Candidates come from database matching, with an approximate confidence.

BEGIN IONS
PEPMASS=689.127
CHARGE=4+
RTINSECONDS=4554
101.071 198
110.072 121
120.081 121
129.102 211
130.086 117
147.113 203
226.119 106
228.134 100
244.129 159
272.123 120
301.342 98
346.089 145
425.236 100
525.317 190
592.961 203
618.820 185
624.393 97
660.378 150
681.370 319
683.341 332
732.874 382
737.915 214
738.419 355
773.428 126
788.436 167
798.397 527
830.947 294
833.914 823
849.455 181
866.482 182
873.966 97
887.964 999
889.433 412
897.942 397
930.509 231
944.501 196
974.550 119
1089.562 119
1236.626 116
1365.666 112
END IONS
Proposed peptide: VSEYARRFGVPVIADGGIQNVGHIAK 90%
PTMs: none; Source protein: Inosine-5'-monophosphate dehydrogenase 2 (Impdh2, P24547); Organism: Mus musculus; Measured neutral mass: 2752.479 Da; Order not shown by the fragments: V1-V12, G22-A25
Peak identities:
- b17^2, 887.964
- y7, 738.419
- b12^2, 681.370
- b15^2, 830.947
- b13^2, 737.915
- y1-18, 129.102
- y1, 147.113
- imm. Q, 101.071
- b18^2, 944.501
- y5, 525.317
- y8, 866.482
- y8-17, 849.455
- b14^2, 773.428
- imm. F, 120.081
- imm. H, 110.072
- y1-17, 130.086
- internal GGI, 228.134
- y8-17^2, 425.236
- y6, 624.393

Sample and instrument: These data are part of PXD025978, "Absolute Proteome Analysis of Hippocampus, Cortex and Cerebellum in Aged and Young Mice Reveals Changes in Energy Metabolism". Organism: Mus musculus. Recorded for this sample: strain: C57BL/10J; extract: SDS lysate, MED FASP LysC and trypsin digest. Enzyme: trypsin. The measurements used Q Exactive HF as the mass spectrometer and HCD for fragmentation.